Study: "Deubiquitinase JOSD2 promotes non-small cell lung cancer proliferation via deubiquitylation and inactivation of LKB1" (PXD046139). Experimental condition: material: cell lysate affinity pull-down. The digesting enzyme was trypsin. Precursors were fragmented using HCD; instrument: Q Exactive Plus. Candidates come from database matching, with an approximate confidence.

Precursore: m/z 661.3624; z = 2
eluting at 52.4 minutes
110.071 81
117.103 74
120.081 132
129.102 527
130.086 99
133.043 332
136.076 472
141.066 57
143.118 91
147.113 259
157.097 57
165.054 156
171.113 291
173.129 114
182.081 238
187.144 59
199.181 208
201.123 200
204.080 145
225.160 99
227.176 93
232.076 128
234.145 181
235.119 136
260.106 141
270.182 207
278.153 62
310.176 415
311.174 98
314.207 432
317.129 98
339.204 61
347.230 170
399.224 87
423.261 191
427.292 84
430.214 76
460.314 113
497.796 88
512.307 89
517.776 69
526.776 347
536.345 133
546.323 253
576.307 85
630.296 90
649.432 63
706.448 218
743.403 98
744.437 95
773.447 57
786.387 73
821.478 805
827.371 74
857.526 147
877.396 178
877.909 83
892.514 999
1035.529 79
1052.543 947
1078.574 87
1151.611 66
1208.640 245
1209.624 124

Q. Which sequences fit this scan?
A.
#1 LGVC[+57.0215]AN[+0.9840]GLLIYK | 99%

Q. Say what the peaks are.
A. 129.102 y1-18, 130.086 y1-17, 133.043 imm(C(cam)), 136.076 imm(Y), 143.118 a2, 147.113 y1, 157.097 int(GV), 171.113 b2, 199.181 int(LL-28), 204.080 int(C[+57.0215]A-28), 227.176 int(LL), 232.076 int(C[+57.0215]A), 260.106 int(VC[+57.0215]), 270.182 b3, 310.176 y2, 317.129 int(GVC[+57.0215]), 399.224 int(N[+0.9840]GLL), 423.261 y3, 430.214 b4, 526.776 y9^2+, 536.345 y4, 576.307 y10^2+, 649.432 y5, 706.448 y6, 786.387 b8, 821.478 y7, 892.514 y8, 1035.529 y9-17, 1052.543 y9, 1151.611 y10, 1208.640 y11

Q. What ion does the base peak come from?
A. The ion y8 accounts for m/z 892.514: the last 8 residues (ANGLLIYK), charge 1+.

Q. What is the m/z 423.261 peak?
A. m/z 423.261 is assigned as y3, that is, the last 3 residues (IYK), charge 1+.

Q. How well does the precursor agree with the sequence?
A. Computed m/z 661.3629, giving -0.7 ppm error.